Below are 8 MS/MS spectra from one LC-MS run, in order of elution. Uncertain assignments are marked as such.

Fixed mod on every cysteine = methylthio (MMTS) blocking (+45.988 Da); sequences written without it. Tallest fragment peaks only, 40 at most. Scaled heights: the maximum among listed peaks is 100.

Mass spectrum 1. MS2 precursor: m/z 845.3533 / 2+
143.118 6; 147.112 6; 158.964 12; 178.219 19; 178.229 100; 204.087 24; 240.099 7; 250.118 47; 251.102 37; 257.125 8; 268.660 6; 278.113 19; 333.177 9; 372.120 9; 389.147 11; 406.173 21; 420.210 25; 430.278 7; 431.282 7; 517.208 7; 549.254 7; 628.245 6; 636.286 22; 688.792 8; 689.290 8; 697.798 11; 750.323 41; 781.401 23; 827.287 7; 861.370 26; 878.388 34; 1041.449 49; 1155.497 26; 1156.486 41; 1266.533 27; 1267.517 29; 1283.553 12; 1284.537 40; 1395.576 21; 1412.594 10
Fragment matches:
  147.112 y1
  250.118 a2
  257.125 internal QQ
  278.113 b2
  333.177 y3
  389.147 b3-NH3
  406.173 b3
  420.210 y4
  517.208 b4-NH3
  549.254 y5
  636.286 y6
  697.798 y12-H2O++
  750.323 y7
  861.370 y8-NH3
  878.388 y8
  1041.449 y9
  1156.486 y10
  1266.533 y11-H2O
  1267.517 y11-NH3
  1284.537 y11
  1395.576 y12-NH3
  1412.594 y12
Sequence: NYQQN[Deamidated]YQNSESGEK, 90%; or NYQQ[Deamidated]NYQNSESGEK, 5%
Too few site-determining ions to place the modification firmly.
Modifications: deamidation on N5
Error: +0.4 ppm
Share of listed intensity explained: 61%
Protein: Y-box-binding protein 1 (Ybx1, P62960)
Protein positions: 155-168
Organism: Mus musculus

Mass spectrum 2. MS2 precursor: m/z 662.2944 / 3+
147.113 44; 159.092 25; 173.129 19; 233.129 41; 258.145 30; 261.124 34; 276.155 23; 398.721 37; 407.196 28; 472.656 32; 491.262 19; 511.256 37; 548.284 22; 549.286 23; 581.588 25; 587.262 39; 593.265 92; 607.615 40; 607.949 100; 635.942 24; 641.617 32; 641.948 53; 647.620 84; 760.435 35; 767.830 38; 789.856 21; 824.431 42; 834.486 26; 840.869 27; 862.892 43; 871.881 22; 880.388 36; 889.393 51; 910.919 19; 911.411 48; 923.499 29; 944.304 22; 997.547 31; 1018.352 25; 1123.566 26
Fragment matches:
  147.113 y1
  159.092 imm W
  233.129 a2
  258.145 y2-H2O
  261.124 b2
  276.155 y2
  407.196 y3
  472.656 y7-NH3++
  911.411 y15++
  923.499 b8
  944.304 y7-NH3
Sequence: YPIEHGIITNWDDMEK + an aluminium ion in place of three protons (+23.958 Da) (site open), 40%

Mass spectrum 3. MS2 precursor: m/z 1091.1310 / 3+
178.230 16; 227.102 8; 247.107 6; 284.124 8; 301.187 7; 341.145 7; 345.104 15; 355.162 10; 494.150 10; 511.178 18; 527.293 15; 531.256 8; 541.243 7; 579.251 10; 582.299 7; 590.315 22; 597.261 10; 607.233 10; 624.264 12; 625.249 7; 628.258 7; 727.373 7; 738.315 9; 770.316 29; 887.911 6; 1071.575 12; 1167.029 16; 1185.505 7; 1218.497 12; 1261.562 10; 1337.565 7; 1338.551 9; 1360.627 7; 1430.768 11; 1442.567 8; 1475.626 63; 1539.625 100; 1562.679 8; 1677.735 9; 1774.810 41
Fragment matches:
  301.187 y3
  341.145 b4
  579.251 b8-H2O
  582.299 y6
  597.261 b8
  1337.565 y27++
  1562.679 y14
Sequence: GGPEGGAAPAAPCAAGSGPADTEMEEVFDHGSPGK at M+1, 60%

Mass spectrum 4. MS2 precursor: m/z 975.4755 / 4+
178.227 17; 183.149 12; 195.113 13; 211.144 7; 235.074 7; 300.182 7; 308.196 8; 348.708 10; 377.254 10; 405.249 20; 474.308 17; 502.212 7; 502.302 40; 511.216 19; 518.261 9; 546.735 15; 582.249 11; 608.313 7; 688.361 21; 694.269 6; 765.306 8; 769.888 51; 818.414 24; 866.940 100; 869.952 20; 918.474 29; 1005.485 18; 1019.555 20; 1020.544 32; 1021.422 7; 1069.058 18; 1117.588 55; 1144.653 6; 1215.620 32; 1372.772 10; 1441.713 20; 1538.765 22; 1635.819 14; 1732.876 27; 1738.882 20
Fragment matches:
  183.149 internal PL-CO
  195.113 internal PP
  211.144 internal PL
  235.074 b2
  308.196 internal PPL
  405.249 internal PPPL
  502.302 internal PPPPL
  518.261 internal PPPPE
  608.313 y11++
  688.361 y6
  694.269 b7
  765.306 b8
  769.888 y14++
  818.414 y15++
  866.940 y16++
  1005.485 y9
  1021.422 b11
  1069.058 y20++
  1117.588 y21++
  1215.620 y11
  1441.713 y13
  1538.765 y14
  1635.819 y15
  1732.876 y16
Sequence: SM[Oxidation]TSEAAAANAAAAATEEPPPPLPPPPEPISTEPVETSR at M+1, 90%
Modifications: oxidation on M2
Share of listed intensity explained: 69%
Protein: Nuclear receptor corepressor 1 (Ncor1, Q60974)
Protein positions: 588-626
Organism: Mus musculus

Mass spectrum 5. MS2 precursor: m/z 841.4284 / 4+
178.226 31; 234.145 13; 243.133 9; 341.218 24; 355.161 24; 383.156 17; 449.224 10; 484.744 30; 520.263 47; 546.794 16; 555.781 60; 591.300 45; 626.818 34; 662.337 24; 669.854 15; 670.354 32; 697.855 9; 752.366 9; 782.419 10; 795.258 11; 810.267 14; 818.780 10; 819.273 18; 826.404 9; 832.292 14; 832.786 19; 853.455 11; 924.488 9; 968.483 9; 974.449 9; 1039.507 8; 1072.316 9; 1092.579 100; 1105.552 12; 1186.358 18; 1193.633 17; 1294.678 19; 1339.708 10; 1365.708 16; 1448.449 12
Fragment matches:
  341.218 y3
  546.794 y11++
  782.419 y7
  826.404 b8
  853.455 y8
  924.488 y9
  968.483 b10
  1039.507 b11
  1092.579 y11
  1193.633 y12
  1294.678 y13
  1365.708 y14
Sequence: LAQQQAN[Deamidated]AAAAAAAAAATATSTAATTPAAAAQQNPPK, 40%; or LAQQ[Deamidated]QANAAAAAAAAAATATSTAATTPAAAAQQNPPK, 15%; or LAQQQ[Deamidated]ANAAAAAAAAAATATSTAATTPAAAAQQNPPK, 15%; or LAQ[Deamidated]QQANAAAAAAAAAATATSTAATTPAAAAQQNPPK, 10%
Too few site-determining ions to place the modification firmly.
Protein: F-box-like/WD repeat-containing protein TBL1X (Tbl1x, Q9QXE7)
Protein positions: 103-139
Organism: Mus musculus

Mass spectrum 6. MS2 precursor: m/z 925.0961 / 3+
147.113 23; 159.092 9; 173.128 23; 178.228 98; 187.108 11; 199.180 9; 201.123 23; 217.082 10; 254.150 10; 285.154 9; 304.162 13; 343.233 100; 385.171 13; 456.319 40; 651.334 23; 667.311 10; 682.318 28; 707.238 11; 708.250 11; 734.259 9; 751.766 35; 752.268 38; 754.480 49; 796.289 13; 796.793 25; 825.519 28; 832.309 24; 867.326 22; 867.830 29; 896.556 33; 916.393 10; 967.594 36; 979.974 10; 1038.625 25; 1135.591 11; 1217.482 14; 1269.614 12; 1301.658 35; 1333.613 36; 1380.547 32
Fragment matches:
  147.113 y1
  285.154 internal AAAA
  343.233 y3
  456.319 y4
  754.480 y8
  825.519 y9
  896.556 y10
  967.594 y11
  1038.625 y12
  1333.613 y33-H2O++
Sequence: SGGGGCGGGGSYSASSSSAAAAAAAAGAAVLPVK at M+2, 60%

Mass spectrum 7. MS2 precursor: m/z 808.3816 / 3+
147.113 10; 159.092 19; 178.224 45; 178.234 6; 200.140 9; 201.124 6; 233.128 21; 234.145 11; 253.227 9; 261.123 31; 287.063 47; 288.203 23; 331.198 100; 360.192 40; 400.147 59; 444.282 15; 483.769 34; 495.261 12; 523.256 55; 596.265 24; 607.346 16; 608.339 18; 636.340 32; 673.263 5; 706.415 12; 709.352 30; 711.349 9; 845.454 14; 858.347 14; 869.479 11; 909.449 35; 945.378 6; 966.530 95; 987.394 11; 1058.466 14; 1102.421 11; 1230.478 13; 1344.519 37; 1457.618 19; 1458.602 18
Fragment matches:
  147.113 y1
  233.128 internal PY-CO
  234.145 y2
  261.123 internal PY
  287.063 b2
  331.198 y3
  360.192 internal PYV
  400.147 b3
  444.282 y4
  483.769 y8++
  523.256 internal PYVY
  596.265 b5
  607.346 y5
  636.340 internal PYVYI
  706.415 y6
  709.352 b6
  858.347 b7
  869.479 y7
  966.530 y8
  987.394 b8
  1102.421 b9
  1230.478 b10
  1344.519 b11
  1457.618 b12
Sequence: CHLPVLCEDQNLPYVYIPSK, 99%
Modifications: only the fixed ones
Error: +1.5 ppm
Share of listed intensity explained: 75%
Protein: H/ACA ribonucleoprotein complex subunit 2 (Nhp2, Q9CRB2)
Protein positions: 92-111
Organism: Mus musculus
Specificity: one end was not made by the enzyme

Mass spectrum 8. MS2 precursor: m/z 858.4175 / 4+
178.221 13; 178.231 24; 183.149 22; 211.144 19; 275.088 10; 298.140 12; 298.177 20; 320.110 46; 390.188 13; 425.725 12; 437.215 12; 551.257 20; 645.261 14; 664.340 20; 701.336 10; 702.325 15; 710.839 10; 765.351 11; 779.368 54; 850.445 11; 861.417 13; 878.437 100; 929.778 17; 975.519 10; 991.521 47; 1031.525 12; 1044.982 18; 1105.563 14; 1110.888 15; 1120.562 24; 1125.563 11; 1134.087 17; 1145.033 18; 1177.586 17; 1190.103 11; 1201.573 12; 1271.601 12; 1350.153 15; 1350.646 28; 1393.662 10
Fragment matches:
  320.110 b3
  861.417 y7
  1031.525 y9
  1044.982 y18++
  1145.033 y20++
  1201.573 y21++
  1350.153 y24++
  1350.646 y24++ 13C
  1393.662 y25++
Sequence: CGLLPISPEALSLGDVAYHDYHGILVDEEEK at M+2, 90%
Modifications: only the fixed ones
Share of listed intensity explained: 22%
Protein: Alpha-adducin (Add1, Q9QYC0)
Protein positions: 253-283
Organism: Mus musculus

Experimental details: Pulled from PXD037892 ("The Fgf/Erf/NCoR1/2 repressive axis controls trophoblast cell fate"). Material from Mus musculus was analysed. Recorded for this sample: strain: TSGFP trophoblast stem cell line; material: trophoblast stem cells; genotype: Tbl1x-3xFlag overexpression; treatment: PD0325901; dose: 3 µM; extract: anti-FLAG co-immunoprecipitation of nuclear extract, on-bead digest; method: Orbitrap Fusion Lumos. The protein sample was treated with trypsin for digestion. Fragmentation method: HCD.